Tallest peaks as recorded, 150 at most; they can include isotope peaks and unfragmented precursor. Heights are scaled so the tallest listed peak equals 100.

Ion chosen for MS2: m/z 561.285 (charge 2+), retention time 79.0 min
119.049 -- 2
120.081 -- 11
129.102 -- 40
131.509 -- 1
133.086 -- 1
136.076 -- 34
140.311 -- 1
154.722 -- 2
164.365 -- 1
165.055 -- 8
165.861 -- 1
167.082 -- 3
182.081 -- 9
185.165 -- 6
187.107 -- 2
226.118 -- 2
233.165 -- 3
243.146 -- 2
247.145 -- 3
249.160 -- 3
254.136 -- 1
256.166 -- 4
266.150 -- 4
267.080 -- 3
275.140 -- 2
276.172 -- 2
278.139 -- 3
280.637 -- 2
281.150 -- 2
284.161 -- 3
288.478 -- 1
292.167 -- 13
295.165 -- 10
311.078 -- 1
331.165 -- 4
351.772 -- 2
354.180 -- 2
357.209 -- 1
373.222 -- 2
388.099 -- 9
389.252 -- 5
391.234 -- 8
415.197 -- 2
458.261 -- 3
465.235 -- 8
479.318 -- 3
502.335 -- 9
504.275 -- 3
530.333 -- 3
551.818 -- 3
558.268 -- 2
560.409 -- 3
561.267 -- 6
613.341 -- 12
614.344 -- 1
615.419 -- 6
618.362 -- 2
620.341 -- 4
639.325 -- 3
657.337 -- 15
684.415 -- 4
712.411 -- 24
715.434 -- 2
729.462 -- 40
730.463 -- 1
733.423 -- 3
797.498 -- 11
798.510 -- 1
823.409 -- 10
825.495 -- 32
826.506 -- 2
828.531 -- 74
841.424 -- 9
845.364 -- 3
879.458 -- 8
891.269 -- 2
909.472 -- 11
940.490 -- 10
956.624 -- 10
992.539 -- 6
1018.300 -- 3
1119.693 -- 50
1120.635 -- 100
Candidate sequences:
- NKWEVPSVY, good
Modified residues: none
Molecular formula: C53H76N12O15
Calculated mass: 1120.5553 Da
Explained intensity: 15%
Cleavages seen: 5 of 8
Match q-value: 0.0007
From protein: Integrator complex subunit 8 (INTS8, Q75QN2)
Location: 546-554
Species: Homo sapiens
Observed mass: 1120.555 Da
Peaks accounted for:
136.076,Y immonium
182.081,y_1
226.118,b_2-NH3
243.146,b_2
281.150,y_2
465.235,y_4
558.268,b_4
639.325,b_5-H2O
657.337,b_5
823.409,b_7-H2O
841.424,b_7
940.490,b_8
Likely interfering peptide: YKVNILTRL [z=2] - b_2 292.167, y_3 389.252, b_3 391.234, y_4 502.335, y_5 615.419, b_5 618.362, y_6 729.462, y_7 828.531, y_8 956.624

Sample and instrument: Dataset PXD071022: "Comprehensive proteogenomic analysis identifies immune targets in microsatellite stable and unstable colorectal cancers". Derived from Homo sapiens. Recorded for this sample: material: primary tumor tissue (colon); clinical group: colorectal adenocarcinoma; extract: HLA class I peptides (W6/32 immunoprecipitation). There was no protease digestion in this experiment. Instrument: Orbitrap Ascend.